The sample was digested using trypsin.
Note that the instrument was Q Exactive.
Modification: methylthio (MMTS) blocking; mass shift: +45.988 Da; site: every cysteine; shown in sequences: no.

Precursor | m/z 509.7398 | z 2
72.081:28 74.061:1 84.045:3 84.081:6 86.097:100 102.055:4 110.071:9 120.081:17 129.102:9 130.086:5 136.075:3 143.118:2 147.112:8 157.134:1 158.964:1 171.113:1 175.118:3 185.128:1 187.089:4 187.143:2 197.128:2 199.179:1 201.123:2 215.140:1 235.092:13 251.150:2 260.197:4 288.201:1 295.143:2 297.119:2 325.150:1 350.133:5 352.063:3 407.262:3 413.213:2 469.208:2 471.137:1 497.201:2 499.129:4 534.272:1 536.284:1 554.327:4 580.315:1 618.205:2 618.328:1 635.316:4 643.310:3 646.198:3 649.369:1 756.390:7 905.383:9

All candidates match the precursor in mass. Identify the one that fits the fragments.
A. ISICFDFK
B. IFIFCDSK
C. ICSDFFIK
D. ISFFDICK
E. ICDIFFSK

The answer is ICSDFFIK, option C.

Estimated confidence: 0.99
Annotated peaks: 84.081 (imm K-NH3), 86.097 (imm L/I), 120.081 (imm F), 129.102 (y1-H2O+), 130.086 (y1-NH3+), 147.112 (y1+), 235.092 (a2+), 260.197 (y2+), 295.143 (int. FF), 350.133 (int. SDF), 352.063 (int. CSD), 407.262 (y3+), 497.201 (int. SDFF), 499.129 (int. CSDF), 554.327 (y4+), 756.390 (y6+), 905.383 (y7+)